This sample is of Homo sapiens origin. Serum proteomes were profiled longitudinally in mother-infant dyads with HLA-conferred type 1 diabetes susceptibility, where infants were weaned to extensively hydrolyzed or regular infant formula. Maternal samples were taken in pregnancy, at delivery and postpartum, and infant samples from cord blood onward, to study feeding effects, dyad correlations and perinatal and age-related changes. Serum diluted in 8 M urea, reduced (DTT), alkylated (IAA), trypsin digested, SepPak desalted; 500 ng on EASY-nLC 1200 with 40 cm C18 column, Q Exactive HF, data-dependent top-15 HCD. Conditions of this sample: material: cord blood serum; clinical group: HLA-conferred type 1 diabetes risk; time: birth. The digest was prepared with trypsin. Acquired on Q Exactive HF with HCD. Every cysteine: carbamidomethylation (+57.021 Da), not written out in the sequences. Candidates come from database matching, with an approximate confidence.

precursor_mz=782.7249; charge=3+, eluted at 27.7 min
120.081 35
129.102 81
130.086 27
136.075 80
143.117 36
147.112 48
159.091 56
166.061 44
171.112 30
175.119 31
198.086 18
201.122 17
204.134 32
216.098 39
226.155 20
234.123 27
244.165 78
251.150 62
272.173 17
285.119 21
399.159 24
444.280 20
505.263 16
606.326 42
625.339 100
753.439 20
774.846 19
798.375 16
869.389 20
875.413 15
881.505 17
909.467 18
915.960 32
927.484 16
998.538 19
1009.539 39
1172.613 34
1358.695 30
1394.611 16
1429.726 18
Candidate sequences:
  (carb)-ASQSVSSNLAWYQQKPGQAPR (prob. 70%)
  other (prob. 30%)
Measured neutral mass: 2345.153 Da
Peak identities:
- y1, 175.119
- y2, 272.173
- y6, 625.339
- y7, 753.439
- y8, 881.505
- y9, 1009.539
- y10, 1172.613
- y11, 1358.695
- y12, 1429.726
- y16^2, 915.960
- b4-18, 399.159
- imm Y, 136.075
- imm W, 159.091